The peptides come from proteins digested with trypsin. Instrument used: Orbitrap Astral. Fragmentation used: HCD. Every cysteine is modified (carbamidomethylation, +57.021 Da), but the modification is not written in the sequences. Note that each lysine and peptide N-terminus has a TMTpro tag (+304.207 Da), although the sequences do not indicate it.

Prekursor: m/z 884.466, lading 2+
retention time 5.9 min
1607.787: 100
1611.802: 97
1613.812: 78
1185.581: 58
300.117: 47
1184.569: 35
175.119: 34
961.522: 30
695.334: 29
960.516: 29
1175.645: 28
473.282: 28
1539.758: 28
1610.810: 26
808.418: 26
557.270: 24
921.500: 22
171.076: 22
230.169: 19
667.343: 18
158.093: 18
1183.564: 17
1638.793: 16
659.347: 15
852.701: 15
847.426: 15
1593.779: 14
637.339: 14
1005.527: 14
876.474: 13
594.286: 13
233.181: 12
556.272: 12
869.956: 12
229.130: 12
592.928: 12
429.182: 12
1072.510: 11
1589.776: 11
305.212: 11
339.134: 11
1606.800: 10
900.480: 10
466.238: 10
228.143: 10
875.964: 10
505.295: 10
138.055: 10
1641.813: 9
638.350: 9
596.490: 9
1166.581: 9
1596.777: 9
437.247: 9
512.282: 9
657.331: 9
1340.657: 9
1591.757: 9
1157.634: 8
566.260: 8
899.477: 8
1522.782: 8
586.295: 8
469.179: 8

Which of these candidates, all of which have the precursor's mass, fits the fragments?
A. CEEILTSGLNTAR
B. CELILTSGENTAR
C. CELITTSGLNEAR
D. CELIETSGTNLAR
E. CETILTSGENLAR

CETILTSGENLAR (E). Number of matched b and y ions: 3 for A, 3 for B, 6 for C, 4 for D and 10 for E.

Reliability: 0.99
Marked peaks: y1-NH3 (158.093) | y1 (175.119) | y2-H2O (228.143) | y2-NH3 (229.130) | cleaved tag (305.212) | a1 (437.247) | y4 (473.282) | b2 (594.286) | y6 (659.347) | a3 (667.343) | b3 (695.334) | b4 (808.418) | y8 (847.426) | b5 (921.500) | y9 (960.516) | y9 13C (961.522) | b11 (1522.782)